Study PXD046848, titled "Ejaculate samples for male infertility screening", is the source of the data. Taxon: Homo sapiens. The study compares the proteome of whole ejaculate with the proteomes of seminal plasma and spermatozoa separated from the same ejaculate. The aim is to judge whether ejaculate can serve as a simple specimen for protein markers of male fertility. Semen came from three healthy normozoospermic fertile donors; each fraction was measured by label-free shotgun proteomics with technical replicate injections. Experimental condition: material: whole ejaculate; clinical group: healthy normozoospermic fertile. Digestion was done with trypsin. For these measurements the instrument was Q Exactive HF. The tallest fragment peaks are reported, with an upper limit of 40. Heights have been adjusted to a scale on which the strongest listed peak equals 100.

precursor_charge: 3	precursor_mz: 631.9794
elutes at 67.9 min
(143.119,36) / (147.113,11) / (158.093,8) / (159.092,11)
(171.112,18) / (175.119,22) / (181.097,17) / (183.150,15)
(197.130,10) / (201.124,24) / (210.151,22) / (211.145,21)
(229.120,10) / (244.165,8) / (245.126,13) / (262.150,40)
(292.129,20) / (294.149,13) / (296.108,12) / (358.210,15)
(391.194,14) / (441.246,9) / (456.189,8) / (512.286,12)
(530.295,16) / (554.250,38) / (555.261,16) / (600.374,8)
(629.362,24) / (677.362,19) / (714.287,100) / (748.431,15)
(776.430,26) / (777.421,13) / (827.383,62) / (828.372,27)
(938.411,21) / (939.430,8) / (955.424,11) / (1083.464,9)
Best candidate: FPLFTAVYQIC[Carbamidomethyl]YESR
Probability: 99%
Lower-ranked matches: none
PTMs: carbamidomethylation on C11
Formula: C89H128N20O24S
Mass error: +1.7 ppm
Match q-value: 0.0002
Protein match: Glycerol-3-phosphate dehydrogenase 1-like protein (GPD1L, Q8N335)
Precursor neutral mass: 1892.916 Da
Stretches of unproven order: F1-P2, F4-A6, Q9-I10
Annotation: internal AV-CO 143.119; y1-NH3 158.093; internal AV 171.112; y1 175.119; internal PL-CO 183.150; internal PL 211.145; b2 245.126; y2 262.150; internal YQ 292.129; b3 358.210; y3 391.194; internal PLFTA 530.295; y4 554.250; internal PLFTAV 629.362; b6 677.362; y5 714.287; a7 748.431; b7 776.430; y7-NH3 938.411; y7 955.424